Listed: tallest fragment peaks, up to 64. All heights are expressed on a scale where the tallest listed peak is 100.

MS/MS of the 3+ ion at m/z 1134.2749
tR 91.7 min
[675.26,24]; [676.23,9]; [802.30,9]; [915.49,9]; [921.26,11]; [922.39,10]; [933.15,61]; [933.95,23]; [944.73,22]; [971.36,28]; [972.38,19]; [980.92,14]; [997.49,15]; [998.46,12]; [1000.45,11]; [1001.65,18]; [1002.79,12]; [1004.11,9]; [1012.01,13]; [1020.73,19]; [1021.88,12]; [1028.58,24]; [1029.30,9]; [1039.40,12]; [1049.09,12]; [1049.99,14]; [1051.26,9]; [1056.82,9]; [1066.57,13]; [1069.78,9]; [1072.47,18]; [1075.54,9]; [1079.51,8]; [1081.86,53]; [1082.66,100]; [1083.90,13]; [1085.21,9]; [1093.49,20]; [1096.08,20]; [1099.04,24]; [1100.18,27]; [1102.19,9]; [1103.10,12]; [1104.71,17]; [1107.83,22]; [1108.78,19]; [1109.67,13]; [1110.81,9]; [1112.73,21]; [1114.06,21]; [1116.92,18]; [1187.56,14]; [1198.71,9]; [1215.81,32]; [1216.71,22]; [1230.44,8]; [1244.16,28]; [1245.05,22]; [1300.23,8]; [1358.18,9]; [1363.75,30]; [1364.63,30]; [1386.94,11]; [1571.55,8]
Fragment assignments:
802.30: y7
915.49: y8 +L
1198.71: y11 +GIL
1215.81: y22++
1363.75: y25++ +PAQ
675.26: b5
971.36: b8 +PAQ
1102.19: b19++
1300.23: b23++
1028.58: y9 or b18++
676.23: b5 iso1
972.38: b8 iso1
Likeliest peptide: [+57.0215]-RFQSVPAQPGQTSPLLQYFGILLDQGQLNK
Conf.: less likely, 35%
Neutral mass: 3399.803 Da

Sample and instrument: Digest: trypsin. Acquired with CID fragmentation. The fragment scans are low resolution (about ±0.5 m/z).